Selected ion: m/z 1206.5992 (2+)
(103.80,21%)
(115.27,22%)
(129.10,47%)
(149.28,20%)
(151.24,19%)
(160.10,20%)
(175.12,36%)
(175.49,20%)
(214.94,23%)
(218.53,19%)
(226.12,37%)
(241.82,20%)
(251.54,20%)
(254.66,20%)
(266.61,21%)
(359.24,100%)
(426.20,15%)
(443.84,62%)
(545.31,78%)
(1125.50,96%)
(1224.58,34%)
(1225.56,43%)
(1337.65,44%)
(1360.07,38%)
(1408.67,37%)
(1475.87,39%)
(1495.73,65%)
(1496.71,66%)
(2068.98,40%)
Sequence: INKDEGFISALVFC[+57.0215]TGDADIAR [good]
Mods: carbamidomethylation on C14; Formula: C105H166N28O35S; Calculated mass: 2411.1791 Da; Matched intensity: 44%; Bonds covered: 8 of 21; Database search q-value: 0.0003; From protein: Histidine--tRNA ligase (hisS, A0AAE6M688); Residues: 340-361; Precursor neutral mass: 2411.184 Da; Residues whose order the peaks leave open: I1-I8, F13-D17, A18-D19, I20-A21
Assignments:
(103.80,21%) = unknown
(115.27,22%) = unknown
(129.10,47%) = unknown
(149.28,20%) = unknown
(151.24,19%) = unknown
(160.10,20%) = unknown
(175.12,36%) = y1
(175.49,20%) = unknown
(214.94,23%) = unknown
(218.53,19%) = unknown
(226.12,37%) = unknown
(241.82,20%) = unknown
(251.54,20%) = unknown
(254.66,20%) = unknown
(266.61,21%) = unknown
(359.24,100%) = y3
(426.20,15%) = unknown
(443.84,62%) = unknown
(545.31,78%) = y5
(1125.50,96%) = y10
(1224.58,34%) = y11
(1225.56,43%) = unknown
(1337.65,44%) = y12
(1360.07,38%) = unknown
(1408.67,37%) = y13
(1475.87,39%) = unknown
(1495.73,65%) = y14
(1496.71,66%) = unknown
(2068.98,40%) = unknown

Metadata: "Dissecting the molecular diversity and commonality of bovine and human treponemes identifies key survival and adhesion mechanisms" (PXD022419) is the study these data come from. The sample: material: cell pellet. Proteins were cut into peptides with trypsin. Instrument | Q Exactive.